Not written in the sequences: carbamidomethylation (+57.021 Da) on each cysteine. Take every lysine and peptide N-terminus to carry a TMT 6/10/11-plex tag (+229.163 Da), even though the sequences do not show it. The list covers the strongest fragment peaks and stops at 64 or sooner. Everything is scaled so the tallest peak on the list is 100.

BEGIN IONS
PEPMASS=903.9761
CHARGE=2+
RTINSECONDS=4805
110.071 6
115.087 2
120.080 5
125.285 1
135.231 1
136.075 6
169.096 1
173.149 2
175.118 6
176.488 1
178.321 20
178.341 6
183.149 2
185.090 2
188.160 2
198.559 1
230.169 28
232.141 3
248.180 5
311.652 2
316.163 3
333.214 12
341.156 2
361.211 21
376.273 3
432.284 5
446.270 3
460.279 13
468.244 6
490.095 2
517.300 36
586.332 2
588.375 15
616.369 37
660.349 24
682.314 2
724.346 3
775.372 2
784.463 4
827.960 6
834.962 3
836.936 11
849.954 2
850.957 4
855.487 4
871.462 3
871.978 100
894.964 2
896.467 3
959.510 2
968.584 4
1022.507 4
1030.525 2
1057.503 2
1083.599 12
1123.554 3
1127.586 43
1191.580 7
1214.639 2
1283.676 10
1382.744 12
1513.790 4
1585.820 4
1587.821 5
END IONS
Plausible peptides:
* MVGVPAALDMM[Oxidation]LTGR 85%
* MVGVPAALDM[Oxidation]MLTGR 15%
Mods: oxidation on M11 | Bond coverage: 12 of 14 | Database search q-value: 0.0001 | Protein's organism: Homo sapiens | Neutral mass: 1805.938 Da | Order not shown by the fragments: P5-A6, L12-T13
Identified fragments, taking the likeliest candidate:
mz,ion
175.118,y1 +R
232.141,y2 +G
446.270,y4 +LT
724.346,y6 +MM[Oxidation]
1191.580,y11
361.211,b1 +M
460.279,b2 +V
517.300,b3 +G
616.369,b4 +V
784.463,b6 +PA
855.487,b7 +A
968.584,b8 +L
1083.599,b9 +D
1214.639,b10 +M
316.163,y3-NH3
660.349,y6-CH4SO
775.372,y7-CH4SO
1127.586,y11-CH4SO
1283.676,y13-CH4SO
1382.744,y14-CH4SO
333.214,a1
432.284,a2
588.375,a4
871.978,precursor-CH4SO++
894.964,precursor-H2O++
468.244,PAALD internal
230.169,whole tag

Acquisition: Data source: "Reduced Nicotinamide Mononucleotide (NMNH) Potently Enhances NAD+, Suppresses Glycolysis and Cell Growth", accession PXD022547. Sample organism: Homo sapiens. Conditions of this sample: material: cultured cells. Proteolytic enzyme: trypsin. Which instrument and fragmentation? Orbitrap Fusion Lumos and HCD.